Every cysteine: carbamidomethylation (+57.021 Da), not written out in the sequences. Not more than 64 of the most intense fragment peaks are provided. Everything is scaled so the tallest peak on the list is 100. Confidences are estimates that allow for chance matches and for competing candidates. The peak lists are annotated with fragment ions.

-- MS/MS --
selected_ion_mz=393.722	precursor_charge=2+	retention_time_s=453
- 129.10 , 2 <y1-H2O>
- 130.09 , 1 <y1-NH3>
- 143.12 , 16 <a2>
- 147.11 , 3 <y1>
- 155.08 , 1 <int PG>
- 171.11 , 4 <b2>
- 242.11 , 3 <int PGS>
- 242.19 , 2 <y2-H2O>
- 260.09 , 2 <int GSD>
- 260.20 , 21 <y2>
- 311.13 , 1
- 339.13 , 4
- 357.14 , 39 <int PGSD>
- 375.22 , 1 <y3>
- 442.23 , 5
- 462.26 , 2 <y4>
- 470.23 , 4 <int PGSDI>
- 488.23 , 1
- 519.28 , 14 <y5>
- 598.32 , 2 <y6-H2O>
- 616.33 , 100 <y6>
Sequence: GIPGSDIK
Conf.: confident, 99%
Lower-ranked matches: none
Molecular formula: C34H59N9O12
Explained intensity: 95%

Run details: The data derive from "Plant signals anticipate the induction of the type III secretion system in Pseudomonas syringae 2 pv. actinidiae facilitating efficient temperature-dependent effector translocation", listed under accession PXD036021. The analysed material came from Pseudomonas syringae. Conditions of this sample: material: culture supernatant (secretome); medium: hrp-inducing minimal medium (HIM). Cleaved with trypsin. The peptides were measured on TripleTOF 5600.